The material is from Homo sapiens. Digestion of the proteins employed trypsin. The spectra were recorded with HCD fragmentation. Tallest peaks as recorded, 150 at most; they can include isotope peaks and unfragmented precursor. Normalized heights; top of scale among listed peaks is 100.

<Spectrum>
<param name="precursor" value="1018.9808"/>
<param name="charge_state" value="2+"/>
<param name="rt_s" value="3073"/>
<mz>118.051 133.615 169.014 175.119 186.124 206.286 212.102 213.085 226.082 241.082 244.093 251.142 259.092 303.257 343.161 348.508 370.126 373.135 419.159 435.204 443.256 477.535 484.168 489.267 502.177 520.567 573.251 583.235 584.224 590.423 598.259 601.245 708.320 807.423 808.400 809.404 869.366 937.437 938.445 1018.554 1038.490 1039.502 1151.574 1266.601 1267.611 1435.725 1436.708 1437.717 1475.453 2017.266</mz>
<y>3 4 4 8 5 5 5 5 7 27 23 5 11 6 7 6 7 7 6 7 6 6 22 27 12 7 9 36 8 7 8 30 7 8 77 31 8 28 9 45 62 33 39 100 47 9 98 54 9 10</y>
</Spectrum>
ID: EEENVGIDITEPLYMQ(+0.98)R (confidence 99%)
Bond coverage: 11 of 16; Organism: Homo sapiens; Precursor neutral mass: 2035.947 Da; Order not fixed by the main ion series: E3-N4, G6-I7, P12-L13, M15-Q16
Annotation:
175.12 y(1)
435.20 y(3)
598.26 y(4)
808.40 y(6)
937.44 y(7)
1038.49 y(8)
1151.57 y(9)
1266.60 y(10)
1436.71 y(12)
259.09 b(2)
502.18 b(4)
601.25 b(5)
241.08 b(2)-H2O
370.13 b(3)-H2O
484.17 b(4)-H2O
583.24 b(5)-H2O
584.22 b(5)-NH3
573.25 a(5)
226.08 EN-H2O internal
244.09 EN internal
343.16 ENV internal
373.14 EEN internal
809.40 y(6) M+1
938.45 y(7) M+1
1039.50 y(8) M+1
1267.61 y(10) M+1
1437.72 y(12) M+1